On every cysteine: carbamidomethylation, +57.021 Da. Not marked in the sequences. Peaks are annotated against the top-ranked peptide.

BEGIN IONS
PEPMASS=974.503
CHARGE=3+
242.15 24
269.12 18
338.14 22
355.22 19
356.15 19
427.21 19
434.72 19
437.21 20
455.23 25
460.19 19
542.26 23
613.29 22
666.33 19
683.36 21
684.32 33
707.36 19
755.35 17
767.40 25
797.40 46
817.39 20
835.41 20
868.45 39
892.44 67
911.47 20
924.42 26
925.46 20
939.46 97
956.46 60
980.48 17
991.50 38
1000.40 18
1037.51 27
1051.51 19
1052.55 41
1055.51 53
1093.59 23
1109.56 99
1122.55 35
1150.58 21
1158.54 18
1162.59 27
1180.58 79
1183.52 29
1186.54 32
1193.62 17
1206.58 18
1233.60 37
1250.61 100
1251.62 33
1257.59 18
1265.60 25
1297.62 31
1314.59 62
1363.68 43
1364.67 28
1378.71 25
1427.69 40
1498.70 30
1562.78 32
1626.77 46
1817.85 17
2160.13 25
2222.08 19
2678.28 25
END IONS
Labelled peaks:
| m/z | ion |
|---|---|
| 956.46 | y(8) |
| 1055.51 | y(9) |
| 1186.54 | y(10) |
| 1257.59 | y(11) |
| 1314.59 | y(12) |
| 1427.69 | y(13) |
| 1498.70 | y(14) |
| 1626.77 | y(16) |
| 1162.59 | y(24)^2 |
| 2678.28 | y(29) |
| 455.23 | b(6) |
| 868.45 | b(22)^2 |
| 939.46 | y(8)-NH3 |
| 1037.51 | y(9)-H2O |
| 1297.62 | y(12)-NH3 |
| 437.21 | b(6)-H2O |
| 767.40 | b(10)-H2O |
| 1093.59 | b(14)-H2O |
| 427.21 | a(6) |
| 707.36 | y(22)-H2O^3 or y(22)-NH3^3 |
| 817.39 | y(26)-H2O^3 or y(26)-NH3^3 |
Sequence: TAAPGGGSVSAAIAALGAALGAMVGQM(+15.99)TYGKR, probability 0.90
Mods: oxidation on M27; Molecular formula: C124H209N37O40S2; Monoisotopic mass: 2920.4899 Da; Share of listed intensity explained: 36%; Cleavages seen: 11 of 31; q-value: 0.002; Taxon: Sparus aurata; Neutral mass: 2920.487 Da; Order not fixed by the main ion series: T1-A3, P4-G6, G7-S8, V9-L16, G17-A18, G25-R32

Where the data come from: Sample from Sparus aurata. Sample conditions: material: liver (pool of three fish); time: t0 (start, 18 °C); medium: experimental feed formulation; setting: recirculating aquaculture system tanks; extract: urea/thiourea/CHAPS protein extract, filter-aided tryptic digest. The proteins were cleaved with trypsin. Mass spectrometer: Q-Tof Ultima. Fragments were measured at unit resolution, so match them within 0.5 m/z.